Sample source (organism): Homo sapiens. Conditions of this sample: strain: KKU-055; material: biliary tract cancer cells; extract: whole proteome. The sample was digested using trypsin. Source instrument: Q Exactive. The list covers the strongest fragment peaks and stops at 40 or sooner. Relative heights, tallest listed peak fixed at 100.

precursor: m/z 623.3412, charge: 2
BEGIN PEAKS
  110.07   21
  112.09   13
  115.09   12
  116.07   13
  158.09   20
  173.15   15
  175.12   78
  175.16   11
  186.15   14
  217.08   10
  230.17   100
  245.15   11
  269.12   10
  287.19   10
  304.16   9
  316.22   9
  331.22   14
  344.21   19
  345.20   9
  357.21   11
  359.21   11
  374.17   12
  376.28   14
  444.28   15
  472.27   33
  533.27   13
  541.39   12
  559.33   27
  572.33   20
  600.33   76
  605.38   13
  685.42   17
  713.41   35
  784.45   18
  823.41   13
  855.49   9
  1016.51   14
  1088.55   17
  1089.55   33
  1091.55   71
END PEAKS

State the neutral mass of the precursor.
1244.668 Da, i.e. (m/z − 1.00728) × 2.

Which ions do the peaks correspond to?
175.12 = y1 +R | 304.16 = y2 +E | 533.27 = y5 +AAS | 287.19 = b1 +[+229.1629]-G | 344.21 = b2 +G | 472.27 = b3 +Q | 600.33 = b4 +Q | 713.41 = b5 +L | 784.45 = b6 +A | 855.49 = b7 +A | 158.09 = y1-NH3 | 374.17 = y3-NH3 | 316.22 = a2 | 444.28 = a3 | 572.33 = a4 | 685.42 = a5 | 217.08 = int(SE) | 112.09 = imm. R-NH3 | 230.17 = tag ion

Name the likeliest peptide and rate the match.
[+229.1629]-GGQQLAASER
Conf.: high

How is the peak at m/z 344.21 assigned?
m/z 344.21, ion b2, the first 2 residues (GG), charge 1+.